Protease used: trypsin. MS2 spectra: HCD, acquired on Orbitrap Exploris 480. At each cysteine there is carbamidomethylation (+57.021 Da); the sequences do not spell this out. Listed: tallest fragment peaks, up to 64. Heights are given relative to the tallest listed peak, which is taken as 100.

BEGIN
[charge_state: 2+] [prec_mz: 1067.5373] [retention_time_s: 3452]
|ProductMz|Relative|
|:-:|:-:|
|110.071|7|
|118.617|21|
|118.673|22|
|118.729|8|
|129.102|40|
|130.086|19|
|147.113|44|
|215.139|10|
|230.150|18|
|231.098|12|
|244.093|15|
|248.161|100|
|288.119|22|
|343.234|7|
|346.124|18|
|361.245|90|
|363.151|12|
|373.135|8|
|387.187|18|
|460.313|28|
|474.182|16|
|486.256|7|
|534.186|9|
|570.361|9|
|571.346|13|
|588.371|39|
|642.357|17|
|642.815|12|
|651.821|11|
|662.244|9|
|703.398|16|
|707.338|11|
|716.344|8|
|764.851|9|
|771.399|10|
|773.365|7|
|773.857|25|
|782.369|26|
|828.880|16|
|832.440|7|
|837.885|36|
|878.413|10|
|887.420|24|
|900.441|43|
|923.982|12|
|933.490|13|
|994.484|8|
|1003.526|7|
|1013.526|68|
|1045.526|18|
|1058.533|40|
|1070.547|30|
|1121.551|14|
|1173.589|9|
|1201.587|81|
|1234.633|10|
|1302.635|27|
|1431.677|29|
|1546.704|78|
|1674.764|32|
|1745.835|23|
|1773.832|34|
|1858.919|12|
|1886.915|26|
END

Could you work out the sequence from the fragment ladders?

Precursor m/z 1067.5373 at 2+ works out to 2133.060 Da neutral mass.

y ions read from the C-terminal end; the starting point is water plus a proton (19.018):
y1 147.113: +128.095 = K
y2 248.161: +101.048 = T
y3 361.245: +113.084 = L/I
y4 460.313: +99.068 = V
y5 588.371: +128.058 = Q
y6 703.398: +115.027 = D
y7 832.440: +129.042 = E
y8 933.490: +101.050 = T
y10 1121.551: +188.061 = maybe G + M, or S + T; order not shown
y11 1234.633: +113.082 = L/I
Remainder from the last y ion to MH+: 899.43 = a gap of unknown composition

b series | from N-terminus | start H+ (1.007):
b(n) 288.119: +287.112 = maybe T + W; order not shown
b(n) 387.187: +99.068 = V
b(n) 486.256: +99.069 = V
b(n) 642.357: +156.101 = R
b(n) 771.399: +129.042 = E
b(n) 900.441: +129.042 = E
b(n) 1013.526: +113.085 = L/I
b(n) 1070.547: +57.021 = G
b(n) 1201.587: +131.040 = M
b(n) 1302.635: +101.048 = T
b(n) 1431.677: +129.042 = E
b(n) 1546.704: +115.027 = D
b(n) 1674.764: +128.060 = Q
b(n) 1773.832: +99.068 = V
b(n) 1886.915: +113.083 = L/I
From the last b ion to the whole peptide (MH+, less water): 229.14 = maybe K + T; order not shown

Reading, N- to C-terminus: <287.112>VVREELGMTEDQVLTK (unresolved stretches are given as masses). I and L are not distinguished.

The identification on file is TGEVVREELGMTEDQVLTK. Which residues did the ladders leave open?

TGE accounts for the 287.112 gap (calc. 287.112).
Total: 2133.062 Da calculated, 2133.060 Da from the precursor.

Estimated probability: 99%
Peak labels: 248.161 -> y2 | 361.245 -> y3 | 1201.587 -> b11 | 1546.704 -> b14 | 1013.526 -> b9 | 147.113 -> y1 | 900.441 -> b8 | 1058.533 -> precursor-H2O 2+ | 129.102 -> y1-H2O | 588.371 -> y5 | 837.885 -> b15 2+ | 1773.832 -> b16 | 1674.764 -> b15 | 1070.547 -> b10 | 1431.677 -> b13 | 460.313 -> y4 | 1302.635 -> b12 | 1886.915 -> b17 | 773.857 -> b14 2+ | 887.420 -> b16 2+ | 1745.835 -> a16 | 288.119 -> b3 | 130.086 -> y1-NH3 | 387.187 -> b4 | 346.124 -> internal-TED | 230.150 -> y2-H2O | 642.357 -> b6 | 703.398 -> y6 | 474.182 -> internal-TEDQ | 828.880 -> b15-H2O 2+ | 244.093 -> internal-DQ | 1121.551 -> y10 | 571.346 -> y5-NH3 | 933.490 -> y8 | 231.098 -> internal-TE | 642.815 -> b12-H2O 2+ | 923.982 -> y16 2+ | 1858.919 -> a17 | 651.821 -> b12 2+ | 707.338 -> b13-H2O 2+ | 215.139 -> internal-LT | 1234.633 -> y11 | 771.399 -> b7 | 878.413 -> b16-H2O 2+ | 1173.589 -> a11 | 764.851 -> b14-H2O 2+ | 570.361 -> y5-H2O | 994.484 -> b18 2+ | 716.344 -> b13 2+ | 373.135 -> internal-EDQ | 486.256 -> b5 | 832.440 -> y7 | 343.234 -> y3-H2O